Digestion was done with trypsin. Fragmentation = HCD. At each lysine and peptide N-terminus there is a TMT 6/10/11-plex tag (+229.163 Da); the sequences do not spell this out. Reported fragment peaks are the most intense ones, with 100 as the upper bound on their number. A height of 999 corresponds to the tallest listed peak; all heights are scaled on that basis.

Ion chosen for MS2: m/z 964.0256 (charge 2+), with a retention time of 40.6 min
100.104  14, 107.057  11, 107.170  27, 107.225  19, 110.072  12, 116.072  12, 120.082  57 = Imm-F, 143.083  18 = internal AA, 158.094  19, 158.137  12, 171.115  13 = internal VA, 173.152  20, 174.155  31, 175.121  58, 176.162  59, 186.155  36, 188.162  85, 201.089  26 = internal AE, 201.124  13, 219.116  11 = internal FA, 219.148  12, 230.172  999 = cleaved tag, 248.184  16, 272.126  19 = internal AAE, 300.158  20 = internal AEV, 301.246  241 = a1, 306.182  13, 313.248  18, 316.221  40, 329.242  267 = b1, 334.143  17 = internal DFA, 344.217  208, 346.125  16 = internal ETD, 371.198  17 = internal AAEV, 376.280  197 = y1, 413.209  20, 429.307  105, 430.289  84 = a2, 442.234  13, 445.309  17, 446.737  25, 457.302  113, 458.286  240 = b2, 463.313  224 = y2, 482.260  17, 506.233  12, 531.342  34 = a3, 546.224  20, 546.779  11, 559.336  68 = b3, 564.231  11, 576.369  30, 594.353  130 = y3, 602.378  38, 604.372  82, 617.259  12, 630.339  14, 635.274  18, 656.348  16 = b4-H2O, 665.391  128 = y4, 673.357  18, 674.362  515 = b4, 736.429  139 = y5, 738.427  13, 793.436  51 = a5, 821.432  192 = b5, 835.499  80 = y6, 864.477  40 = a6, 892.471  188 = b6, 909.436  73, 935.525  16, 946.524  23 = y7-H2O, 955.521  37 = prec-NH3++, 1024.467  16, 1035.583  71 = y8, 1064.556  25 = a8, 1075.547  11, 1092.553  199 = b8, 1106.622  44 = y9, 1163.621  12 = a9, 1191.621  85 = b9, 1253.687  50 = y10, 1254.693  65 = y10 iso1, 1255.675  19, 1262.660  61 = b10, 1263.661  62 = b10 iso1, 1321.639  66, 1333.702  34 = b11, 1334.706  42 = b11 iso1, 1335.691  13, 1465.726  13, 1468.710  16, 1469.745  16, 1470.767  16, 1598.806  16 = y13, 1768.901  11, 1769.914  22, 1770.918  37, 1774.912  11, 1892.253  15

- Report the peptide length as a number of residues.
  Its length is 14 residues.

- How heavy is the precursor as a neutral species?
  1926.037 Da = 2 × (m/z − 1.00728).

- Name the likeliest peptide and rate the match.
    VETDFAAEVAAMSK	confident, 99%

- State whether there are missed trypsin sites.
  None.

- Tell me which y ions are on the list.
  y1, y2, y3, y4, y5, y6, y8, y9, y10 and y13.

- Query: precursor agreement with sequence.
  The calculated m/z comes out at 964.0160, for an error of +10.0 ppm.